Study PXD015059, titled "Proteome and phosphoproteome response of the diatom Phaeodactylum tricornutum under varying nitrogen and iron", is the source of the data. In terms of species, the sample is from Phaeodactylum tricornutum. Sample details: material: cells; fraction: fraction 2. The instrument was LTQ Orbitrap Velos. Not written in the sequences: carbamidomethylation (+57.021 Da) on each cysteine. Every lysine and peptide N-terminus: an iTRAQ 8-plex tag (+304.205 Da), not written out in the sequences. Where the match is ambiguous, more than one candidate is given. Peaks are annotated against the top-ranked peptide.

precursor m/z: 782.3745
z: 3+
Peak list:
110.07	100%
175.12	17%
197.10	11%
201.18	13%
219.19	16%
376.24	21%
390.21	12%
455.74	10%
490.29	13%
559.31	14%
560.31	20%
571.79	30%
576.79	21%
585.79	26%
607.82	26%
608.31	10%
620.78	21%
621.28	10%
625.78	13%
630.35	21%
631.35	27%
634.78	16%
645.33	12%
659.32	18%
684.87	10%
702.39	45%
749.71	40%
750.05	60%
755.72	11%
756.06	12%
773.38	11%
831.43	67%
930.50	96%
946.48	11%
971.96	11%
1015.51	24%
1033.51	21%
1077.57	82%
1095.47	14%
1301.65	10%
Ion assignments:
110.07: imm(H)
175.12: y1+
376.24: b1+
390.21: y3+
490.29: b2+
559.31: b3-H3PO4+
560.31: y5+
585.79: b9-H3PO4++
607.82: y11++
608.31: y11++ M+1
625.78: b9-H2O++
630.35: b4-H3PO4+
631.35: y6+
634.78: b9++
659.32: b10-H3PO4++
702.39: y7+
749.71: precursor-H3PO4+++
750.05: precursor-H3PO4+++ M+1
773.38: b12-H3PO4++
831.43: y8+
930.50: y9+
946.48: b7-H3PO4+
1033.51: b8-H3PO4+
1077.57: y10+
1301.65: y12+
Best match: ANS(+79.97)AQTSSHFVEAAAVTNR
Chance of being right: 95%
Chemical formula: C88[13C]7H154N30[15N]O36P; Monoisotopic mass: 2344.1116 Da